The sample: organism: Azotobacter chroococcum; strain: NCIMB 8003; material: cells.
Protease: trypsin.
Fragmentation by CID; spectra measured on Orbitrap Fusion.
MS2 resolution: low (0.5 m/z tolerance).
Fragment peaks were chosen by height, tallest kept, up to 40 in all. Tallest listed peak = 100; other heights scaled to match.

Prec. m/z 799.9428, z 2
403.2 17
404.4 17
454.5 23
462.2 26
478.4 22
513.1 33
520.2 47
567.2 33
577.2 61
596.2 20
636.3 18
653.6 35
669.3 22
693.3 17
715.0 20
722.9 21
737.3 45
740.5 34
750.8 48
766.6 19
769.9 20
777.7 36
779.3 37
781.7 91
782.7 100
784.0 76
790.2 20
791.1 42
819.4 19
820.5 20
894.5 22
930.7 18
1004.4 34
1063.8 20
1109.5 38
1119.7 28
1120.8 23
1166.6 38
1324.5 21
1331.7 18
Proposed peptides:
1. LHTKDNLMEELKK	fairly high, 90%
Modifications: none | Theoretical neutral mass: 1597.8498 Da | Matched intensity: 22% | Backbone bonds with an ion: 4 of 12 | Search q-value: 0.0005 | Observed mass: 1597.871 Da | Stretches of unproven order: L1-K4, N6-L7, M8-L11
Interpreted peaks:
ion	m/z
b4-H2O	462.2
b5-H2O	577.2
y6	777.7
prec-H2O^2	791.1
y8	1004.4
y9	1119.7
y9 isotope	1120.8
b11	1324.5
y11-NH3	1331.7